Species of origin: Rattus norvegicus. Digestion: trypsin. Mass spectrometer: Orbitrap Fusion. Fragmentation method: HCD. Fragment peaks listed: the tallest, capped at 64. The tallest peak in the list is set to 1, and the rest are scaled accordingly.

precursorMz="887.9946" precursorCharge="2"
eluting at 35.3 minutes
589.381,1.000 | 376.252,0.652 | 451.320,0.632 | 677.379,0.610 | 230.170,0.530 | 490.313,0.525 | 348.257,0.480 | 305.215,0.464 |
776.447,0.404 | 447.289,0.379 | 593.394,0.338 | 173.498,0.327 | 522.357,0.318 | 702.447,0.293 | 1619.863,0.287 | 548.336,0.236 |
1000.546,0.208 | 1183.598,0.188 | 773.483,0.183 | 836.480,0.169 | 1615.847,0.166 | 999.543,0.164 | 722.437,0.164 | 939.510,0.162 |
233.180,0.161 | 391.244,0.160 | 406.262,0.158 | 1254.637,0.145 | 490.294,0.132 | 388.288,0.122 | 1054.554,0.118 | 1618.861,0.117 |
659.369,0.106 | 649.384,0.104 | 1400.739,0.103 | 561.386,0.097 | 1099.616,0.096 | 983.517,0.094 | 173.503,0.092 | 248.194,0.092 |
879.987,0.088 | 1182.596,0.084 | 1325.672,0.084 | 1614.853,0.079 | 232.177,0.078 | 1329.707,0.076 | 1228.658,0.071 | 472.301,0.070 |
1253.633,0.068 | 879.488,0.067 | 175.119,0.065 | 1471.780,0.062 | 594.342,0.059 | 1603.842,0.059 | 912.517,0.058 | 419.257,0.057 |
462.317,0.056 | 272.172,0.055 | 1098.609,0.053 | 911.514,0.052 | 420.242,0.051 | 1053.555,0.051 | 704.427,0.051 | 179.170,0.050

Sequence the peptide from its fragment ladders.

A neutral mass of 1773.975 Da follows from the precursor at m/z 887.9946 with charge 2+.

y-ion series, C-terminus onward, starting at 19.018 (water plus a proton):
y1 451.320: +432.302 = K(+304.21)
y2 522.357: +71.037 = A
y3 593.394: +71.037 = A
y4 722.437: +129.043 = E
y5 836.480: +114.043 = N
y6 999.543: +163.063 = Y
y7 1098.609: +99.066 = V
Subtracting the last y ion from MH+: 676.37 = a gap consistent with W + W, after taking off the terminal +304.21

b ions read from the N-terminal end; the starting point is a proton (1.007):
b1 376.252: +375.245 = A with the terminal +304.21
b2 447.289: +71.037 = A
b3 548.336: +101.047 = T
b4 677.379: +129.043 = E
b5 776.447: +99.068 = V
b6 939.510: +163.063 = Y
b7 1053.555: +114.045 = N
b8 1182.596: +129.041 = E
b9 1253.633: +71.037 = A
End of the b ladder to MH+ - H2O: 503.34 = possibly A + K(+304.21)

Result: (tmtpro)-AATEVYNEAAK(tmtpro), 1773.976 Da (calculated).

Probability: 99%
Interpreted peaks:
305.215 intact tag
348.257 a1
376.252 b1
447.289 b2
451.320 y1
522.357 y2
548.336 b3
593.394 y3
649.384 a4
659.369 b4-18
677.379 b4
704.427 y4-18
722.437 y4
776.447 b5
836.480 y5
879.488 precursor-17^2
879.987 precursor-17^2 isotope
911.514 a6
912.517 a6 isotope
939.510 b6
999.543 y6
1053.555 b7
1098.609 y7
1182.596 b8
1253.633 b9